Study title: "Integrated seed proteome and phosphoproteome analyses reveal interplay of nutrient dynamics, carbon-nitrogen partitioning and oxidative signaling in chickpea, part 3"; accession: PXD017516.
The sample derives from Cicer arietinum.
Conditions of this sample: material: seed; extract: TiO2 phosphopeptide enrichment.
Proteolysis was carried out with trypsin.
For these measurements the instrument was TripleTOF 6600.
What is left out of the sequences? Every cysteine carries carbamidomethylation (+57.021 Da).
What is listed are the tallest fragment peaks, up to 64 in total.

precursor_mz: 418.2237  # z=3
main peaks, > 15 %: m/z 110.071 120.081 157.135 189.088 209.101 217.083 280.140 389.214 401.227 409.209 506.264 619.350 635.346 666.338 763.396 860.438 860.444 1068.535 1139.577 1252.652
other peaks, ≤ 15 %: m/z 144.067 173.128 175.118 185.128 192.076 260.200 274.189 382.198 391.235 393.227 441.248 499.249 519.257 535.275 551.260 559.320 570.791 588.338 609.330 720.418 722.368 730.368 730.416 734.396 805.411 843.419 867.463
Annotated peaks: 175.118 y(1) +R, 519.257 y(4) +ASW, 666.338 y(5) +F, 763.396 y(6) +P, 382.198 y(6)++, 860.444 y(7) +P, 499.249 y(8)++ +H, 1068.535 y(9) +A, 1139.577 y(10) +A, 185.128 b(2) +LA, 393.227 b(4) +AH, 734.396 b(7) +PPF, 843.419 y(7)-NH3, 157.135 a(2), 1252.652 precursor, 280.140 int AAH, 110.071 imm(H), 120.081 imm(F)
Assignment: LAAHPPFASWR
Match probability: 99%
Close rivals: none close
Calculated monoisotopic mass: 1251.6513 Da; Mass error: -1.6 ppm; Explained intensity: 45%; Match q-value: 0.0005; Source protein: Beta-galactosidase (lacZ, P00722); Location: 28-38; Organism: Escherichia coli; Measured neutral mass: 1251.649 Da; Order taken from the database: A8-W10